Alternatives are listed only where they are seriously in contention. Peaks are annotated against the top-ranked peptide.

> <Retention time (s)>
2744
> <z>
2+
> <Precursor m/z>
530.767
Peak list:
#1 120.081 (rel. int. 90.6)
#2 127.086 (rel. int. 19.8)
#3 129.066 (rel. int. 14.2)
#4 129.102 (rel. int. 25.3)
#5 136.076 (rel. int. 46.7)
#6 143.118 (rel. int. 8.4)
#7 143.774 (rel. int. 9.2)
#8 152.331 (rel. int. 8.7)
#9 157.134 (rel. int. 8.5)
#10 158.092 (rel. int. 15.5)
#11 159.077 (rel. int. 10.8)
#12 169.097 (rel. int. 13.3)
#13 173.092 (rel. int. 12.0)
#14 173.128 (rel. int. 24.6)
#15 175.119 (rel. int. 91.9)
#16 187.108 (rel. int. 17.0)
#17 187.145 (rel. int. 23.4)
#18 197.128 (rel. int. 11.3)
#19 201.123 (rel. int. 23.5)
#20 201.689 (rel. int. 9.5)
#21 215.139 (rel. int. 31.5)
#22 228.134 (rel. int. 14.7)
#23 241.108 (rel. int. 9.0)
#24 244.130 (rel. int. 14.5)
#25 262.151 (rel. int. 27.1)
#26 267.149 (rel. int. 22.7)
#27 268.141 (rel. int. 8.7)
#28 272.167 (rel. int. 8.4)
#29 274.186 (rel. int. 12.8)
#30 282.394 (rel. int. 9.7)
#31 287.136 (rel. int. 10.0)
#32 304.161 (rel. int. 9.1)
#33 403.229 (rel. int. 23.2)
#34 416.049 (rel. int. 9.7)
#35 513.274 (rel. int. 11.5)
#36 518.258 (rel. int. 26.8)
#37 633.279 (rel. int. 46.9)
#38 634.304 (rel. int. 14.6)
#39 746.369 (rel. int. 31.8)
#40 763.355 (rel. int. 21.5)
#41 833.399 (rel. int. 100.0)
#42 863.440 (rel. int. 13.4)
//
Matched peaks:
m/z 175.119: y1
m/z 304.161: y2
m/z 403.229: y3
m/z 518.258: y4
m/z 633.279: y5
m/z 746.369: y6
m/z 833.399: y7
m/z 129.066: b2
m/z 228.134: b3
m/z 158.092: y1-NH3
m/z 287.136: y2-NH3
m/z 244.130: internal GVS
Top hit: AGVSLDDVER
Certainty: 0.99
PTMs: none
Share of listed intensity explained: 41%
Backbone bonds with an ion: 8 of 9
Source protein: Histidine biosynthesis trifunctional protein (PTSG_05145, F2UAM5)
Residues: 365-374

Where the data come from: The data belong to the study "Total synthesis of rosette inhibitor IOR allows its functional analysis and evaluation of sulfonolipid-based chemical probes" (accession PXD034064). Cleavage enzyme: trypsin.